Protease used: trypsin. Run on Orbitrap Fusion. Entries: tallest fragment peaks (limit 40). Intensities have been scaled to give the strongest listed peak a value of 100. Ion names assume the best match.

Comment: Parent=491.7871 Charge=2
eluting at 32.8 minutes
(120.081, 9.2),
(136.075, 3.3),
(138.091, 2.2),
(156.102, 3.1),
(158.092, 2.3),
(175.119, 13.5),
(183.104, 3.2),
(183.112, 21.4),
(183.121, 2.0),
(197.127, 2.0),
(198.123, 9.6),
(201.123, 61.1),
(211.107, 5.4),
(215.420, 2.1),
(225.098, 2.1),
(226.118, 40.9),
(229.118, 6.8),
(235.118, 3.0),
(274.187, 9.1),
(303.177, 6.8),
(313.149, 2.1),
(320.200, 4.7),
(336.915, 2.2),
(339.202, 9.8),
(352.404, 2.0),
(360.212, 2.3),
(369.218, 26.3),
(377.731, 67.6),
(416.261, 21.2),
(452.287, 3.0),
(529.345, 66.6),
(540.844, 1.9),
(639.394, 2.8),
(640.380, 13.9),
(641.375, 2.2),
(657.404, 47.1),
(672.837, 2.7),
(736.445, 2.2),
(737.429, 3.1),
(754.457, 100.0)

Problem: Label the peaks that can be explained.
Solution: 175.119 is y1+ +R | 303.177 is y2+ +Q | 416.261 is y3+ +L | 529.345 is y4+ +L | 657.404 is y5+ +Q | 754.457 is y6+ +P | 377.731 is y6++ | 229.118 is b2+ +EV | 158.092 is y1-NH3+ | 640.380 is y5-NH3+ | 737.429 is y6-NH3+ | 369.218 is y6-NH3++ | 211.107 is b2-H2O+ | 201.123 is a2+ | 197.127 is int. VP | 198.123 is int. PQ-CO | 226.118 is int. PQ | 339.202 is int. PQL | 452.287 is int. PQLL

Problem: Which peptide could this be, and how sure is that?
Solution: EVPQLLQR (prob. 0.99)

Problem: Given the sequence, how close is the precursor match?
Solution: Using the theoretical m/z of 491.7876, one obtains an error of -1.1 ppm.

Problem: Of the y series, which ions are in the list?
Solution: y1, y2, y3, y4, y5 and y6.